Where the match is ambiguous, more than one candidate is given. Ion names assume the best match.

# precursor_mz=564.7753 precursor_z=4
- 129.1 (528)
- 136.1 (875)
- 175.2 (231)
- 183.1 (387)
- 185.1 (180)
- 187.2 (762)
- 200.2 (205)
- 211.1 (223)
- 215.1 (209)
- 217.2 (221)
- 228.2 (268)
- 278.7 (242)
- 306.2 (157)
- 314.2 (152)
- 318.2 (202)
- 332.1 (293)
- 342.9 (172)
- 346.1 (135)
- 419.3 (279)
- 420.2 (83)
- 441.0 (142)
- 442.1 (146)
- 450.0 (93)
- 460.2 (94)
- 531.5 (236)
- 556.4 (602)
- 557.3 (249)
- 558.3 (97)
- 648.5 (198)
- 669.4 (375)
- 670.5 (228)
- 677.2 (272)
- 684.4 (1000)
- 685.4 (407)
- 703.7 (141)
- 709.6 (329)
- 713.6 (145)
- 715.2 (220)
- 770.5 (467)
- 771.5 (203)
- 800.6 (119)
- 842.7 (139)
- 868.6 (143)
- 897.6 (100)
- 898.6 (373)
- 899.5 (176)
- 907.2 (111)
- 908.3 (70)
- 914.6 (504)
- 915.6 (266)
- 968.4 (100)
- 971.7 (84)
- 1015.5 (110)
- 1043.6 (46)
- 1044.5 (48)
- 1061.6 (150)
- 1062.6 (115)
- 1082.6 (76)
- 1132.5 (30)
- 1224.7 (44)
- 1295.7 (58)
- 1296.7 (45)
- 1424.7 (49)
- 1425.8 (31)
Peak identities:
y1 +R	175.2
y2 +M	306.2
y3 +L	419.3
y4 +H	556.4
y4(2+)	278.7
y5 +L	669.4
y6 +T	770.5
y7 +Q	898.6
y7(2+)	450.0
y8 +Y	1061.6
y8(2+)	531.5
y9 +Y	1224.7
y10 +A	1295.7
y10(2+)	648.5
y11 +E	1424.7
y13(2+) +MK	842.7
y14(2+) +E	907.2
y15(2+) +E	971.7
y16(3+) +S	677.2
y17(3+) +N	715.2
b2 +LN	228.2
y8-H2O	1043.6
y8-NH3	1044.5
b2-NH3	211.1
a2	200.2
imm Y	136.1
y3 iso1	420.2
y4 iso1	557.3
y6 iso1	771.5
y7 iso1	899.5
y8 iso1	1062.6
y10 iso1	1296.7
y11 iso1	1425.8
Ranked matches:
- LNSEEMKEAYYQTLHLMR: 0.99
Modifications: none | Formula: C98H154N26O31S2 | Error: +0.3 ppm | Bonds covered: 16 of 17 | Protein: Serine/threonine-protein kinase RIO3 (RIOK3, O14730) | Position in protein: 377-394 | Protein's organism: Homo sapiens | Residues the ladder does not order: M6-K7

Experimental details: The sample was obtained from Homo sapiens. Experimental condition: strain: HEK; material: cell lysate; extract: GFP-Trap immunoprecipitation, on-bead trypsin/LysC digest; time: 2 days after transfection. The digest was prepared with trypsin. Spectra were acquired by HCD fragmentation; the instrument was Orbitrap Fusion. Fragment masses are of low resolution, good to about 0.5 m/z.